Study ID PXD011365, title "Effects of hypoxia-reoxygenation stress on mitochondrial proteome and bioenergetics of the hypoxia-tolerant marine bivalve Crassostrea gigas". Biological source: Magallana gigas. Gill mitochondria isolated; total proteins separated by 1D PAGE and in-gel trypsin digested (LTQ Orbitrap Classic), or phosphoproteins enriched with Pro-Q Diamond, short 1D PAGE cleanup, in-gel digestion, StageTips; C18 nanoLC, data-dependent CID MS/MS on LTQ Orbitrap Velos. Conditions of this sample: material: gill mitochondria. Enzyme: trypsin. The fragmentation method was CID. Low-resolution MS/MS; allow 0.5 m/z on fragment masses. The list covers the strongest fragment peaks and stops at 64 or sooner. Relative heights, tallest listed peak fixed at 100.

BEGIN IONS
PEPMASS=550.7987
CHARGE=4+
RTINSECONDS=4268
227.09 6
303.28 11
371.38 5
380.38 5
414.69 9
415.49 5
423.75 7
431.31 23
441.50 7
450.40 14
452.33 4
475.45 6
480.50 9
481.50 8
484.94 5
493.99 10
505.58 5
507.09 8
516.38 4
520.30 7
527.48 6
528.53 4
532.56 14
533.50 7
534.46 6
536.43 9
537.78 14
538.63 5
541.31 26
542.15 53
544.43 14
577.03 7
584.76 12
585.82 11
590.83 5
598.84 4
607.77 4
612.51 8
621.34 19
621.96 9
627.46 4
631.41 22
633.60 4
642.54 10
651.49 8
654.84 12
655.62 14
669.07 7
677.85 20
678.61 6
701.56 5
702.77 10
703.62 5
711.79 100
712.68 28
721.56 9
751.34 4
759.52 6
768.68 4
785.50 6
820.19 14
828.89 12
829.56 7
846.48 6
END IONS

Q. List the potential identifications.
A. {"SIRDLDQASLAAISQSLQQR": "99%"}

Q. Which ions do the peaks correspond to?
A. 303.28: y2, 431.31: y3, 544.43: y4, 631.41: y5, 759.52: y6, 846.48: y7, 480.50: y8^2, 651.49: y12^2, 450.40: b8^2, 493.99: b9^2, 621.34: b12^2, 721.56: b14^2, 785.50: b15^2, 828.89: b16^2, 820.19: b16-H2O^2

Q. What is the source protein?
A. Talin-1 (A0A8W8NQ89), residues 1657 to 1676; it is shared, with other genes numbering 6.

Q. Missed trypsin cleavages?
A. 1, after R3.

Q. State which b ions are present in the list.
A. b8, b9, b12, b14, b15 and b16.